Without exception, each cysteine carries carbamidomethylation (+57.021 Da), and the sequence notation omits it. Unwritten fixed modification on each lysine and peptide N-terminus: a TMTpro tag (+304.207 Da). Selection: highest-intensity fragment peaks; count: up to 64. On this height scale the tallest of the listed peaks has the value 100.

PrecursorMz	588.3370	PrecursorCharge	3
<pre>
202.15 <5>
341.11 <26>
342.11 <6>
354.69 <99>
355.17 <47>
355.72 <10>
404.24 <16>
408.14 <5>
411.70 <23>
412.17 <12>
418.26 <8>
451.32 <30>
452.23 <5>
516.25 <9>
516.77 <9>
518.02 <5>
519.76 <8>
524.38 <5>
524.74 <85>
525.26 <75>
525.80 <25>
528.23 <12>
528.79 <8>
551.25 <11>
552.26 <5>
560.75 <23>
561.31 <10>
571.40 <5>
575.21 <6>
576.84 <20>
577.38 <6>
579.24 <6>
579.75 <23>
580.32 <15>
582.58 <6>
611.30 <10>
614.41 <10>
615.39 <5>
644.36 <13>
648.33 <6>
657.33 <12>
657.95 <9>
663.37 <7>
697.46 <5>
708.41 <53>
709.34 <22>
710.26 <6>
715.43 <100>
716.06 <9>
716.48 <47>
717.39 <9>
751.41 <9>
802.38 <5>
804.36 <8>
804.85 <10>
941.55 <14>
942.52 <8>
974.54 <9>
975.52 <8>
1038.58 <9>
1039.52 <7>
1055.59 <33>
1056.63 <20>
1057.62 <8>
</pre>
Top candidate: VPITPENPCK (secure, 99%)
PTMs: only the fixed ones
Elemental formula: C66[13C]14H133N15[15N]4O22S
Monoisotopic mass: 1761.9944 Da
Cleavages seen: 7 of 9
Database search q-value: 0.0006
Protein match: ORC ubiquitin ligase 1 (OBI1, Q5W0B1)
Organism: Homo sapiens
Stretches of unproven order: P2-I3, P5-E6
Marked peaks:
451.32 → y1
611.30 → y2
708.41 → y3
354.69 → y3 2+
411.70 → y4 2+
524.74 → y6 2+
575.21 → y7 2+
404.24 → b1
614.41 → b3
715.43 → b4
941.55 → b6
1055.59 → b7
528.23 → b7 2+
576.84 → b8 2+
657.33 → b9 2+
804.36 → y4-H2O
697.46 → b4-H2O
1038.58 → b7-NH3
452.23 → y1 13C
615.39 → b3 13C
709.34 → y3 13C
942.52 → b6 13C
1039.52 → b7-NH3 13C
1056.63 → b7 13C

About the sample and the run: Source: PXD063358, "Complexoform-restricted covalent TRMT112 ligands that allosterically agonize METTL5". The sample was sourced from Homo sapiens. Sample conditions: strain: Ramos; material: cells; extract: streptavidin enrichment of probe-labelled proteins (protein-directed ABPP); method: TMT multiplex, MS3, Orbitrap; multiplexed conditions: DMSO or competitors FWG-1A, FWG-1B, FWG-2A, FWG-2B (50 µM, 3 h) followed by alkyne probes FWG-3A, FWG-3B, FWG-4A, FWG-4B (10 µM, 1 h); fraction: 07. The proteins underwent trypsin digestion. Fragmentation method: CID. Low-resolution MS/MS; allow 0.5 m/z on fragment masses.